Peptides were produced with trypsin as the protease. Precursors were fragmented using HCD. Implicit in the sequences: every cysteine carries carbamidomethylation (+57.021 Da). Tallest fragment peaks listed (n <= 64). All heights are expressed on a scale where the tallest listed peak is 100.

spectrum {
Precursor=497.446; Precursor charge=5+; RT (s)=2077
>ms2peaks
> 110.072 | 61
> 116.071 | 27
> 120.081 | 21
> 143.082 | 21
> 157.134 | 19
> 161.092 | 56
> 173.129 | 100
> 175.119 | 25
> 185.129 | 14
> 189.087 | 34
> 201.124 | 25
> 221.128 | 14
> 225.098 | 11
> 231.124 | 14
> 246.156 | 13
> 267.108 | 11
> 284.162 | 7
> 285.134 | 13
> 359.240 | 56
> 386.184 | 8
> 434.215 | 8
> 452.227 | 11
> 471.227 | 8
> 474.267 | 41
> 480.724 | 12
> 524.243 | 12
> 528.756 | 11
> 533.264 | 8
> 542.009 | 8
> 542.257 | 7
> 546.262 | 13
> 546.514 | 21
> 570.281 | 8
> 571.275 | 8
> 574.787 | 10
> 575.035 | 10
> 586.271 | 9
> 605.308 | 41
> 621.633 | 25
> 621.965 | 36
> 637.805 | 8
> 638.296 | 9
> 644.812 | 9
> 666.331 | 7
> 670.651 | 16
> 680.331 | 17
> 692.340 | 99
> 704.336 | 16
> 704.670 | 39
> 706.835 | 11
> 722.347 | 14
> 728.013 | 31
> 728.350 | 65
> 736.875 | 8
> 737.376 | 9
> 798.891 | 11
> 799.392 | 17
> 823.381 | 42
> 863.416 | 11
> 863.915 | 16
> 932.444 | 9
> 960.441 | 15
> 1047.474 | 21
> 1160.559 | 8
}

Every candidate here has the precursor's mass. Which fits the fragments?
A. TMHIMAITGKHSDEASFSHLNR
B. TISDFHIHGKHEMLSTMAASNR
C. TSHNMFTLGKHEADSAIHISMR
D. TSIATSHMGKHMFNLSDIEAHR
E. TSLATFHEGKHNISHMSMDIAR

Answer: E (TSLATFHEGKHNISHMSMDIAR).

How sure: confident, 99%
What each peak is: 110.072 is immonium H; 120.081 is immonium F; 157.134 is int. LA-CO; 161.092 is a2; 173.129 is int. SL-CO; 175.119 is y1; 185.129 is int. LA; 189.087 is b2; 201.124 is int. SL; 225.098 is int. SH; 246.156 is y2; 267.108 is int. HE; 284.162 is b3-H2O; 285.134 is int. FH; 359.240 is y3; 386.184 is int. TFH; 452.227 is int. HEGK; 471.227 is y12 3+; 474.267 is y4; 480.724 is y8 2+; 524.243 is y9 2+; 605.308 is y5; 621.633 is y16 3+; 621.965 is y16 3+ isotope; 637.805 is y11 2+; 670.651 is b18 3+; 692.340 is y6; 704.336 is y18 3+; 728.013 is y19 3+; 728.350 is y19 3+ isotope; 798.891 is y14 2+; 799.392 is y14 2+ isotope; 823.381 is y7; 863.416 is y15 2+; 863.915 is y15 2+ isotope; 960.441 is y8; 1047.474 is y9; 1160.559 is y10